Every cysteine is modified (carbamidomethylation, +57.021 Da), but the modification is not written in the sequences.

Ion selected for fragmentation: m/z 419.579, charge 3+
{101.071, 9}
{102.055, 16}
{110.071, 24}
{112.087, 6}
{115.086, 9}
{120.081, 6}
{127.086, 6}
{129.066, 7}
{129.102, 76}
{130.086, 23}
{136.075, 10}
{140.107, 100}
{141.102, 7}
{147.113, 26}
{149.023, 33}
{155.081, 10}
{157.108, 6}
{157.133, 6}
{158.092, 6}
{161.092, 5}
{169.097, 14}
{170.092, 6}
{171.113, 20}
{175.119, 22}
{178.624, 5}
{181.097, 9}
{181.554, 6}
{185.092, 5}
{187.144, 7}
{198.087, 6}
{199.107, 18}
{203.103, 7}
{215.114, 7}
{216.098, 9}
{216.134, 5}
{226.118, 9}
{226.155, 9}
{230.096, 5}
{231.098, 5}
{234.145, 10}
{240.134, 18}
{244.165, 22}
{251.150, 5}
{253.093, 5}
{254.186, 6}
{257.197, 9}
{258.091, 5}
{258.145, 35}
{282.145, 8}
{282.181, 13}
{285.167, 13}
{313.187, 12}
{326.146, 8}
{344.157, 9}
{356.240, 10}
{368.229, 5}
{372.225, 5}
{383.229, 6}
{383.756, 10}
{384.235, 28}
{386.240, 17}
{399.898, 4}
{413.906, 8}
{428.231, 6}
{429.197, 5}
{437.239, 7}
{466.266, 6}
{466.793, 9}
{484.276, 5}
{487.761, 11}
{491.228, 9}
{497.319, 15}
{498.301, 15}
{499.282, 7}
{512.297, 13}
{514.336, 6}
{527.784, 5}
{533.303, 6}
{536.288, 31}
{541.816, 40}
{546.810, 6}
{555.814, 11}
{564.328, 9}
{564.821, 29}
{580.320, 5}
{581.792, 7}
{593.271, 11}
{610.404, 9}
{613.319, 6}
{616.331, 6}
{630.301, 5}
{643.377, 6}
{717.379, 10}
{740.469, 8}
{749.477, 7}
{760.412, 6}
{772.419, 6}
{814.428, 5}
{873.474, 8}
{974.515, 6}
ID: RQVLIRPCSK (confidence 99%)
Modified residues: only the fixed ones
Formula: C53H97N19O14S
Calculated mass: 1255.7183 Da
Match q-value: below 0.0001
Organism: Homo sapiens
Residues whose order the peaks leave open: R1-Q2, P7-C8
Fragment ions: imm(Q) 101.071; imm(R-NH3) 112.087; y_1-H2O 129.102; y_1-NH3 130.086; y_1 147.113; y_2-H2O 216.134; y_2 234.145; b_2 285.167; a_3 356.240; b_6++ 383.756; b_3 384.235; precursor-NH3+++ 413.906; y_4 491.228; b_4 497.319; b_8++ 512.297; b_9-H2O++ 546.810; b_9++ 555.814; b_5 610.404; y_5-NH3 630.301; b_6-NH3 749.477; y_6 760.412

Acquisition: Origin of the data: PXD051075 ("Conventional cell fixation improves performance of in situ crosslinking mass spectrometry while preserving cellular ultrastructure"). Species in the dataset: Escherichia coli and Homo sapiens. The sample: strain: A549; material: cells; treatment: 4% formaldehyde fixation; dose: 1 mM labeling reagent; time: 30 min labeling; medium: Ham's F-12K with 10% FBS. Proteolytic enzyme: trypsin. MS2 spectra: HCD, acquired on Orbitrap Eclipse.